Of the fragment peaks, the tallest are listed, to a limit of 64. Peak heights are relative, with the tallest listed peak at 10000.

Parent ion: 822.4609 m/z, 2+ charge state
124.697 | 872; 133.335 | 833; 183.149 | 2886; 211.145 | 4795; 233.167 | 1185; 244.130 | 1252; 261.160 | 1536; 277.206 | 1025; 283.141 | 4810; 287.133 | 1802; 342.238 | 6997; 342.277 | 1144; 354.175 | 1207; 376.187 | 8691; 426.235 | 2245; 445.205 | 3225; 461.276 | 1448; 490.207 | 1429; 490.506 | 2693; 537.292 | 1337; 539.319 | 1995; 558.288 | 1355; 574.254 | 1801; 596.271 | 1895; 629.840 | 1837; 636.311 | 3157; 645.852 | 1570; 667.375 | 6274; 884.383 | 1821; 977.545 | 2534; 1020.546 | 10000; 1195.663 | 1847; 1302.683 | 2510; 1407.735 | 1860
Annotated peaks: y3 (342.238); y10 (977.545); b5 (426.235); b6 (539.319); b7 (667.375); b11 (1020.546); b14 (1302.683); QPG internal (283.141); QPGA internal (354.175)
Top candidate: SPLGALQPGAQPANPLL (prob. 90%)
PTMs: none | Chemical formula: C74H122N20O22 | Error: +1.8 ppm | Cleavages seen: 5 of 16 | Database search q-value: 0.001 | From protein: Ribonucleoprotein PTB-binding 1 (RAVER1, Q8IY67) | Neutral mass: 1642.907 Da | Order not shown by the fragments: S1-A5, P8-Q11, P12-N14, P15-L17

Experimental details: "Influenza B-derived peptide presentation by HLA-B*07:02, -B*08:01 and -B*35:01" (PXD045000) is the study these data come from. Material from Homo sapiens was analysed. The sample: strain: C1R.B*07:02; material: B-lymphoblastoid cells; genotype: transfected with HLA-B*07:02; treatment: uninfected; extract: HLA class I peptides immunopurified with W6/32 antibody; fraction: pool 5. Protease: none. MS used: Q Exactive.